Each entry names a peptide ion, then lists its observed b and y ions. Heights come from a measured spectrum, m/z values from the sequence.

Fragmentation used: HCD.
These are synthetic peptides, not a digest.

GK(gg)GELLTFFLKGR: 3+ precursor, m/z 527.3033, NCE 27
232.140 4% = y2
300.167 13% = b2
310.698 4% = y5^2
357.188 1% = b3
360.235 5% = y3
384.232 6% = y6^2
434.756 6% = y7^2
473.319 9% = y4
486.231 1% = b4
491.298 7% = y8^2
547.840 9% = y9^2
599.315 4% = b5
612.361 6% = y10^2
620.388 12% = y5
640.872 100% = y11^2
712.399 4% = b6
761.941 2% = y12^2
767.456 10% = y6
813.446 3% = b7
868.504 12% = y7
960.515 2% = b8
981.588 3% = y8
1107.583 1% = b9

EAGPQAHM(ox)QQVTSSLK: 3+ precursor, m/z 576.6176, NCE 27
147.113 5% = y1
201.087 11% = b2
258.108 3% = b3
260.197 3% = y2
268.158 2% = y5^2
317.692 2% = y6^2
347.229 3% = y3
355.161 2% = b4
381.721 1% = y7^2
419.679 4% = b8^2
434.261 9% = y4
445.751 2% = y8^2
483.220 13% = b5
483.709 8% = b9^2
519.268 7% = y9^2
535.309 54% = y5
547.738 1% = b10^2
554.257 1% = b6
587.798 40% = y10^2
597.272 1% = b11^2
623.316 100% = y11^2
634.377 51% = y6
687.346 22% = y12^2
691.316 1% = b7
735.872 32% = y13^2
762.436 16% = y7
764.383 88% = y14^2
799.901 10% = y15^2
890.494 5% = y8
1037.530 6% = y9
1174.589 1% = y10

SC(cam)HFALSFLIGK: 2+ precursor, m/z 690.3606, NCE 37
147.113 32% = y1
204.134 100% = y2
317.218 40% = y3
385.129 41% = b3
430.302 12% = y4
532.197 25% = b4
577.371 8% = y5
603.234 36% = b5
664.403 8% = y6
716.318 29% = b6
777.487 9% = y7
803.350 16% = b7
848.524 15% = y8
950.419 10% = b8
995.592 16% = y9
1063.503 9% = b9

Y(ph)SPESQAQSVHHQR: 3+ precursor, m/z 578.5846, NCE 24
331.069 11% = b2
382.202 2% = y6^2
481.749 8% = y8^2
545.779 3% = y9^2
557.164 3% = b4
589.295 25% = y10^2
653.816 8% = y11^2
702.342 100% = y12^2
745.858 5% = y13^2

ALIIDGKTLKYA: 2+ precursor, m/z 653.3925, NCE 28
185.128 84% = b2
253.118 64% = y2
298.213 100% = b3
381.213 18% = y3
390.734 2% = y7^2
411.297 12% = b4
448.248 5% = y8^2
494.297 4% = y4
504.790 33% = y9^2
526.324 10% = b5
527.337 7% = b10^2
561.332 83% = y10^2
583.345 2% = b6
608.869 45% = b11^2
617.874 21% = y11^2
711.440 5% = b7
723.440 5% = y6
780.461 29% = y7
812.488 9% = b8
895.488 62% = y8
925.572 19% = b9
1008.572 74% = y9
1053.667 20% = b10
1121.656 24% = y10

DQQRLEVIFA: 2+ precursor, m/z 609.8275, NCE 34
237.123 83% = y2
244.093 4% = b2
350.207 3% = y3
385.693 15% = b6^2
435.227 10% = b7^2
528.253 5% = b4
641.337 4% = b5
770.379 53% = b6
847.504 1% = y7
869.448 100% = b7
975.562 2% = y8
982.532 81% = b8
1129.600 1% = b9

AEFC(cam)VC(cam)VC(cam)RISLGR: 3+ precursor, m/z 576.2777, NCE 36
175.119 11% = y1
201.087 31% = b2
232.140 4% = y2
345.224 2% = y3
348.155 3% = b3
351.224 3% = y6^2
431.240 6% = y7^2
432.257 9% = y4
480.774 11% = y8^2
545.341 8% = y5
560.789 55% = y9^2
610.324 77% = y10^2
690.339 97% = y11^2
763.873 100% = y12^2
828.394 5% = y13^2

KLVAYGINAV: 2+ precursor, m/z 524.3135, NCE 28
118.086 53% = y1
189.123 60% = y2
242.186 9% = b2
303.166 22% = y3
316.692 3% = b6^2
341.255 42% = b3
373.234 7% = b7^2
412.292 33% = b4
416.250 5% = y4
430.255 18% = b8^2
465.774 42% = b9^2
473.272 5% = y5
575.355 50% = b5
632.377 68% = b6
636.335 6% = y6
707.372 4% = y7
745.461 82% = b7
859.504 100% = b8
930.541 51% = b9

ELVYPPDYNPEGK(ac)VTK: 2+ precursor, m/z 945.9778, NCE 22
243.134 6% = b2
342.202 18% = b3
505.266 10% = b4
574.356 1% = y5
602.318 1% = b5
693.849 100% = y12^2
775.380 28% = y13^2
800.451 6% = y7
824.914 3% = y14^2
914.494 3% = y8
977.461 2% = b8
1077.557 1% = y9
1091.504 3% = b9
1289.637 6% = y11
1386.690 46% = y12
1549.753 4% = y13

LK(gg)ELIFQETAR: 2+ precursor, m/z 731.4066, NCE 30
175.119 7% = y1
246.156 3% = y2
347.204 8% = y3
356.229 18% = b2
476.246 10% = y4
485.272 29% = b3
598.356 15% = b4
604.305 18% = y5
674.865 22% = y10^2
711.440 11% = b5
751.373 73% = y6
858.508 3% = b6
864.457 44% = y7
977.541 46% = y8
986.567 1% = b7
1106.584 100% = y9
1348.722 2% = y10

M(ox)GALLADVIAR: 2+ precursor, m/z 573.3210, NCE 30
175.119 7% = y1
205.064 69% = b2
246.156 6% = y2
276.101 87% = b3
359.240 6% = y3
389.185 29% = b4
458.309 19% = y4
502.269 10% = b5
573.336 66% = y5
644.373 100% = y6
757.457 93% = y7
870.541 87% = y8
941.578 18% = y9
998.599 17% = y10

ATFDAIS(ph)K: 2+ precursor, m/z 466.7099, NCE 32
147.113 24% = y1
173.092 100% = b2
314.111 21% = y2
435.187 5% = b4
498.232 14% = y4
613.259 27% = y5
760.328 38% = y6
861.375 5% = y7

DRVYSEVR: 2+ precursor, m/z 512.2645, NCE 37
175.119 54% = y1
272.135 13% = b2
274.187 43% = y2
371.204 3% = b3
403.230 4% = y3
454.751 100% = y7^2
490.262 23% = y4
534.267 6% = b4
621.299 10% = b5
653.325 46% = y5
750.342 55% = b6
752.394 35% = y6
849.410 9% = b7

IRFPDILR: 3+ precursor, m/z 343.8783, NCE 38
175.119 100% = y1
270.192 93% = b2
288.203 95% = y2
401.287 60% = y3
417.261 45% = b3
516.314 20% = y4
613.367 10% = y5
629.341 33% = b5